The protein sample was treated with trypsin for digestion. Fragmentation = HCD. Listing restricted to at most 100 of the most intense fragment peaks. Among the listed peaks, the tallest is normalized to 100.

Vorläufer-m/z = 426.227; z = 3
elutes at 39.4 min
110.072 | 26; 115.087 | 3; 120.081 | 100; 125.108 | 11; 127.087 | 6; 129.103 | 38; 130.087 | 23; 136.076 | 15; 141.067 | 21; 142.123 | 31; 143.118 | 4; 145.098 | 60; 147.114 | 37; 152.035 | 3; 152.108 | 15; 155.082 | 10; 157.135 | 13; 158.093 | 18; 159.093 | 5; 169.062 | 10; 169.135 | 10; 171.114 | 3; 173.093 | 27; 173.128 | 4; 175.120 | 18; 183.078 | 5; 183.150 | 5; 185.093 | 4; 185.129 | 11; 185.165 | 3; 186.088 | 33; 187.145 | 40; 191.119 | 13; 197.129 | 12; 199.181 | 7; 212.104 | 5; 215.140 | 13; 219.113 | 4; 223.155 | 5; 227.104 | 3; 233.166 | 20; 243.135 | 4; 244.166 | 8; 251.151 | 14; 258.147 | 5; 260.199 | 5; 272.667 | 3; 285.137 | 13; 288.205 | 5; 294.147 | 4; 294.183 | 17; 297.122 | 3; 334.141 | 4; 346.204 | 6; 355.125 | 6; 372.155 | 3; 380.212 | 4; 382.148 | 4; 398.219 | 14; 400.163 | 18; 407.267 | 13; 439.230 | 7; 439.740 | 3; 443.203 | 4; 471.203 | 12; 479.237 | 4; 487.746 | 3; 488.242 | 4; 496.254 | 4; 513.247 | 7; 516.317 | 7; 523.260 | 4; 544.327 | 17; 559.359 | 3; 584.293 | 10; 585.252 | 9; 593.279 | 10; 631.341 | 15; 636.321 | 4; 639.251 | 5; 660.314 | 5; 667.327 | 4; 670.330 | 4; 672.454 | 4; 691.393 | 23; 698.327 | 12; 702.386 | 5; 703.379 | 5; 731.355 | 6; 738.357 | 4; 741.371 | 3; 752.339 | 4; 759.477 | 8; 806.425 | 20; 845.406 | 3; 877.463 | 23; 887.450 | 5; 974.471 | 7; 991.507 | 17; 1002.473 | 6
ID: LTANADFHLFK
Reliability: secure
Chemical formula: C60H89N15O16; Monoisotopic mass: 1275.6612 Da; Share of listed intensity explained: 45%; Bonds covered: 9 of 10; Precursor neutral mass: 1275.659 Da
Peak labels: 110.07 is imm(H) | 120.08 is imm(F) | 129.10 is y1-H2O | 130.09 is y1-NH3 | 147.11 is y1 | 187.15 is a2 | 197.13 is b2-H2O | 215.14 is b2 | 272.67 is y4++ | 294.18 is y2 | 334.14 is internal-ADF | 346.20 is y5++ | 372.16 is internal-ANAD | 398.22 is internal-FHL | 400.16 is internal-DFH | 407.27 is y3 | 439.23 is y7++ | 471.20 is internal-ADFH | 487.75 is y8-NH3++ | 496.25 is y8++ | 513.25 is internal-DFHL | 523.26 is y9-NH3++ | 544.33 is y4 | 691.39 is y5 | 806.43 is y6 | 877.46 is y7 | 974.47 is y8-NH3 | 991.51 is y8